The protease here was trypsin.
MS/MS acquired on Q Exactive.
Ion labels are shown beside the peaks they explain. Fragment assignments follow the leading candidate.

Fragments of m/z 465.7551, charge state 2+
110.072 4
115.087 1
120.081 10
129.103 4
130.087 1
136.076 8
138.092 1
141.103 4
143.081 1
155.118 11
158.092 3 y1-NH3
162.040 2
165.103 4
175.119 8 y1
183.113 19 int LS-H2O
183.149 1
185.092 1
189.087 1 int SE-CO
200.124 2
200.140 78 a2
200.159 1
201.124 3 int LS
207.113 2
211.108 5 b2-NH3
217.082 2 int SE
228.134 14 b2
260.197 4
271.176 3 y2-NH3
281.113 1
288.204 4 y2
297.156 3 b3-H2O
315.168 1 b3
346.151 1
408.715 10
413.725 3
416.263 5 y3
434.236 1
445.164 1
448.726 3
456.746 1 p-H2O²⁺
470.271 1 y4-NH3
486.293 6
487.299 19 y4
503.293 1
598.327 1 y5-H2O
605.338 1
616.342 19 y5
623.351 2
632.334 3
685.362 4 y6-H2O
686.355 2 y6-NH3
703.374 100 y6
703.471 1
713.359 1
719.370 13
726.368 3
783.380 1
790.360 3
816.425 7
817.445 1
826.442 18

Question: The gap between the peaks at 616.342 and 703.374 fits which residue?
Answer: The gap comes to 87.032. The residue that fits is serine (S), residue mass 87.032.

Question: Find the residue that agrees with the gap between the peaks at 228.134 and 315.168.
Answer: Gap: 87.034 | Match: serine (S) | Residue mass: 87.032

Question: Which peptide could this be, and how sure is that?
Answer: NLSEAQLR, probability 99%

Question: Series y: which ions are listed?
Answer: y1, y2, y3, y4, y5 and y6.